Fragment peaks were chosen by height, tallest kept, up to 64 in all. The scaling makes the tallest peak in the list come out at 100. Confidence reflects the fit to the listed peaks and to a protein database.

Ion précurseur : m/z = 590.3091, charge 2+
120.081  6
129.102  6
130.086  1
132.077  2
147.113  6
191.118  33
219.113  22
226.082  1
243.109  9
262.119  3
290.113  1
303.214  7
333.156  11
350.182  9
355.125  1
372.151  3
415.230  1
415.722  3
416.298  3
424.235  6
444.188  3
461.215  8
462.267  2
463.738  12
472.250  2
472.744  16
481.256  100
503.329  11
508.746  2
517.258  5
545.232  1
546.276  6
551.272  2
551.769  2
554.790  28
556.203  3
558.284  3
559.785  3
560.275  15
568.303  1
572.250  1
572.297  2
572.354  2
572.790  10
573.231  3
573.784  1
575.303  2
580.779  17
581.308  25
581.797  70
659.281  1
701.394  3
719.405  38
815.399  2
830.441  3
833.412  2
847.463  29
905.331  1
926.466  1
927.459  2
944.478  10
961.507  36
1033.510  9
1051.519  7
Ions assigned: 147.113 (y1+ +K); 303.214 (y2+ +R); 416.298 (y3+ +L); 503.329 (y4+ +S); 719.405 (y6+ +ES); 847.463 (y7+ +Q); 424.235 (y7++); 961.507 (y8+ +N); 481.256 (y8++); 554.790 (y9++ +F); 219.113 (b2+ +AF); 333.156 (b3+ +N); 461.215 (b4+ +Q); 1033.510 (b9+); 517.258 (b9++); 129.102 (y1-H2O+); 130.086 (y1-NH3+); 572.354 (y5-H2O+); 701.394 (y6-H2O+); 830.441 (y7-NH3+); 415.230 (y7-H2O++); 415.722 (y7-NH3++); 944.478 (y8-NH3+); 472.250 (y8-H2O++); 472.744 (y8-NH3++); 546.276 (y9-NH3++); 444.188 (b4-NH3+); 572.250 (b5-H2O+); 573.231 (b5-NH3+); 659.281 (b6-H2O+); 508.746 (b9-NH3++); 191.118 (a2+); 581.308 (prec-H2O++); 581.797 (prec-NH3++); 243.109 (int(NQ)); 262.119 (int(FN)); 372.151 (int(NQE)); 120.081 (imm(F))
Match: AFNQESSLRK
Confidence: 99%
Molecular formula: C50H82N16O17 | Theoretical neutral mass: 1178.6044 Da | Share of listed intensity explained: 83% | Order not shown by the fragments: E5-S6

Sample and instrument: Sample details: run type: standard. Fragment ions were generated by HCD. Sample: chemically synthesised peptides.